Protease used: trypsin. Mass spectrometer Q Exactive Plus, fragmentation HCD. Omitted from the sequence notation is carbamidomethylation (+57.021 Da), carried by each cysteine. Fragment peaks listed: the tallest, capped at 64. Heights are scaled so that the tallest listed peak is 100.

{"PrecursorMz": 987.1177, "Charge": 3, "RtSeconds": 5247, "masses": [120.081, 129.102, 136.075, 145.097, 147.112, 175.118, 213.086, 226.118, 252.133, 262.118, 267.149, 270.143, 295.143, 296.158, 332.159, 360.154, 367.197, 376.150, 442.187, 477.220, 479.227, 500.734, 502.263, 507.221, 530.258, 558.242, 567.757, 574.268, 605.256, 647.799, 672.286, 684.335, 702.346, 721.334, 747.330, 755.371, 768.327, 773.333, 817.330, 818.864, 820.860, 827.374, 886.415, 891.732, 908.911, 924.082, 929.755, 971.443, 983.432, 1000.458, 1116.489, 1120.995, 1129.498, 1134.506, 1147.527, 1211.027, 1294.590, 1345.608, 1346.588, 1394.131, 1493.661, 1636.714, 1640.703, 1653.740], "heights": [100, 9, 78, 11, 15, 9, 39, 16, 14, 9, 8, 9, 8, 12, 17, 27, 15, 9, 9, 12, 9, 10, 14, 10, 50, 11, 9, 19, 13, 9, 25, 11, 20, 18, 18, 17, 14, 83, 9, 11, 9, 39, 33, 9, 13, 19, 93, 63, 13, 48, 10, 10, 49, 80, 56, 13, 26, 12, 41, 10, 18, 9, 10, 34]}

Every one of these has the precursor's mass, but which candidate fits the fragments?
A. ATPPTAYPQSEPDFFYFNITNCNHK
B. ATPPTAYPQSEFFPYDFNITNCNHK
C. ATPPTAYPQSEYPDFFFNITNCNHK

C - ATPPTAYPQSEYPDFFFNITNCNHK.

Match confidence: near certain
Ions assigned:
120.081  imm(F)
129.102  y_1-H2O
136.075  imm(Y)
145.097  a_2
147.112  y_1
213.086  int PD
226.118  int PQ
252.133  b_3-H2O
262.118  int FN
267.149  int FF-CO
270.143  b_3
295.143  int FF
296.158  int TPP
332.159  int AYP
360.154  int PDF
367.197  b_4
376.150  int YPD
500.734  y_8 2+
507.221  int PDFF
530.258  int PPTAY
558.242  y_4
574.268  y_9 2+
605.256  int PQSEY
647.799  y_10 2+
672.286  y_5
684.335  b_7-H2O
702.346  b_7
721.334  y_11 2+
768.327  int PDFFFN
773.333  y_6
818.864  y_13-NH3 2+
827.374  y_13 2+
886.415  y_7
908.911  y_14 2+
929.755  y_23 3+
983.432  y_8-NH3
1000.458  y_8
1120.995  y_18-NH3 2+
1129.498  y_18 2+
1147.527  y_9
1211.027  y_19 2+
1294.590  y_10
1345.608  y_22 2+
1394.131  y_23 2+
1636.714  y_13-NH3
1653.740  y_13